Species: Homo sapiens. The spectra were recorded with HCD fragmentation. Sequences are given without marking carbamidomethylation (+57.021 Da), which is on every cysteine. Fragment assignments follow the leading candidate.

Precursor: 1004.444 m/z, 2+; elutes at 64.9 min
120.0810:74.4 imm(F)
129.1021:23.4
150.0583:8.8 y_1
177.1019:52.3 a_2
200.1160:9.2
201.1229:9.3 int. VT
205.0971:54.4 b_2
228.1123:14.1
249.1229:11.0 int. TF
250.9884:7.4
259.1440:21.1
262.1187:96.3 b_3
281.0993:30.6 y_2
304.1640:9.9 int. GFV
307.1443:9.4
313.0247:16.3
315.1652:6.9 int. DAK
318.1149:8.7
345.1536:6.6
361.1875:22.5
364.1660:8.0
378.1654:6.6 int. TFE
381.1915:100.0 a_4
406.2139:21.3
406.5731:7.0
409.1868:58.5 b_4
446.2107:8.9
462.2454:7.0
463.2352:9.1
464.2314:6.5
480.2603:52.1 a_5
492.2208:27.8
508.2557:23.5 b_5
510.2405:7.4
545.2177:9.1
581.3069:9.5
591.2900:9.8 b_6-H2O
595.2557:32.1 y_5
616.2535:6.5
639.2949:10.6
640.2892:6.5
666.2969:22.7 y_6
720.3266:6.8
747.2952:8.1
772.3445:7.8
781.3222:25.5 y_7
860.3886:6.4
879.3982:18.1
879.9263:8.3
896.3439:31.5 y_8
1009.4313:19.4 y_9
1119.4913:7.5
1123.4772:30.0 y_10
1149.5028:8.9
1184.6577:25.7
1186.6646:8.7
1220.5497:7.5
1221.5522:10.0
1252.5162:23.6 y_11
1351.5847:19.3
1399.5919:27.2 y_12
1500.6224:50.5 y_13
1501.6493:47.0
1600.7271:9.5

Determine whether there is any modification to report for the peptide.
The answer is no.

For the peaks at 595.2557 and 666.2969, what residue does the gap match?
Spacing 71.0412 -> alanine (A), residue mass 71.0371.

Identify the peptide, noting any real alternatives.
GFGFVTFENIDDAKDAMM
Est. probability: 99%
Also possible: -

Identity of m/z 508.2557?
m/z 508.2557 is due to b_5, that is, the first 5 residues (GFGFV), charge 1+.

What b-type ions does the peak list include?
b2, b3, b4 and b5.